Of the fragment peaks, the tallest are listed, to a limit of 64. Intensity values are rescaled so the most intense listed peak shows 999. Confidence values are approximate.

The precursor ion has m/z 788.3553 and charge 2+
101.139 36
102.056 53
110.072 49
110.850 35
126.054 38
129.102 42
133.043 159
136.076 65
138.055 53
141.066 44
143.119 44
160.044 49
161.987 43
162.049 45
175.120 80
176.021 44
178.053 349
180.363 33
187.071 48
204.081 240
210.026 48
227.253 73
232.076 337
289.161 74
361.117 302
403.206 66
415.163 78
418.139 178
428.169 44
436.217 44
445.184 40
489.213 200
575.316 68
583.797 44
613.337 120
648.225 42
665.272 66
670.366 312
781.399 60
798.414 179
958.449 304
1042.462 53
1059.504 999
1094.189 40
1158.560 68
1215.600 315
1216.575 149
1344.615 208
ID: C[+57.0215]AEGVTC[+57.0215]QGPLNNR (prob. 0.99)
Error: +2.0 ppm; Cleavages seen: 11 of 13; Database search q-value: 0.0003; Order taken from the database: C1-A2, P10-L11
Labelled peaks:
m/z 102.056: Imm-E
m/z 133.043: a1
m/z 175.120: y1
m/z 187.071: int(EG)
m/z 204.081: a2
m/z 232.076: b2
m/z 289.161: y2
m/z 361.117: b3
m/z 403.206: y3
m/z 418.139: b4
m/z 489.213: int(VTC[+57.0215]Q)
m/z 613.337: y5
m/z 670.366: y6
m/z 781.399: y7-NH3
m/z 798.414: y7
m/z 958.449: y8
m/z 1042.462: y9-NH3
m/z 1059.504: y9
m/z 1158.560: y10
m/z 1215.600: y11
m/z 1344.615: y12

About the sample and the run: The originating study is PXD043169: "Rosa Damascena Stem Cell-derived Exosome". In terms of species, the sample is from Rosa x damascena. The proteins were cleaved with trypsin. Instrument: Q Exactive.